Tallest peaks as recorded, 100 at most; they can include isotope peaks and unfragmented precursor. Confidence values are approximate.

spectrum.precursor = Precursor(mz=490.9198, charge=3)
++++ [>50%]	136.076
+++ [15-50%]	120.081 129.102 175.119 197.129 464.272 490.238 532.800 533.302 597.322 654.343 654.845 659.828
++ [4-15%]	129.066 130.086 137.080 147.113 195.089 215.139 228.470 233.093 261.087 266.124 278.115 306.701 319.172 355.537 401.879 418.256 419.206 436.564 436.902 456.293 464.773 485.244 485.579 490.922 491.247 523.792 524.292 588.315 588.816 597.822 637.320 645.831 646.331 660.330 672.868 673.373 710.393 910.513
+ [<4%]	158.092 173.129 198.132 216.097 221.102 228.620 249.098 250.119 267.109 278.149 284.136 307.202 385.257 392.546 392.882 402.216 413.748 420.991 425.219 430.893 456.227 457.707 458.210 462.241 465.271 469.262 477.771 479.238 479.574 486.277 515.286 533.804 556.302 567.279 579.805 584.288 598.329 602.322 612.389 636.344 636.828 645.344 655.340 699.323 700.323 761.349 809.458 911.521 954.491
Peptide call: YNEHTVDRAPLR 99%
Mods: none; Monoisotopic mass: 1469.7375 Da; Backbone bonds with an ion: 9 of 11; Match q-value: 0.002
Annotation: 175.119 is y1+ | 385.257 is y3+ | 456.293 is y4+ | 612.389 is y5+ | 306.701 is y5++ | 413.748 is y7++ | 464.272 is y8++ | 532.800 is y9++ | 355.537 is y9+++ | 597.322 is y10++ | 654.343 is y11++ | 436.564 is y11+++ | 278.115 is b2+ | 158.092 is y1-NH3+ | 710.393 is y6-NH3+ | 809.458 is y7-NH3+ | 910.513 is y8-NH3+ | 523.792 is y9-H2O++ | 524.292 is y9-NH3++ | 588.315 is y10-H2O++ | 645.344 is y11-H2O++ | 645.831 is y11-NH3++ | 261.087 is b2-NH3+ | 250.119 is a2+ | 485.244 is parent-NH3+++ | 490.922 is parent+++ | 249.098 is EH-H2O internal | 267.109 is EH internal | 136.076 is immonium Y | 137.080 is immonium Y M+1 | 307.202 is y5++ M+1 | 436.902 is y11+++ M+1 | 464.773 is y8++ M+1 | 465.271 is y8++ M+2 | 485.579 is parent-NH3+++ M+1 | 533.302 is y9++ M+1 | 533.804 is y9++ M+2 | 588.816 is y10-H2O++ M+1 | 597.822 is y10++ M+1 | 598.329 is y10++ M+2 | 646.331 is y11-NH3++ M+1 | 654.845 is y11++ M+1 | 911.521 is y8-NH3+ M+1

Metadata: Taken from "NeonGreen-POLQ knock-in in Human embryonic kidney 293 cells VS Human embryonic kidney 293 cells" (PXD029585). Source organism: Homo sapiens. Recorded for this sample: strain: HEK-293T; material: nuclear extract; extract: mNeonGreen-Trap immunoprecipitation. The proteins had been digested by trypsin. Note that the data were acquired on Orbitrap Exploris 480 with HCD fragmentation.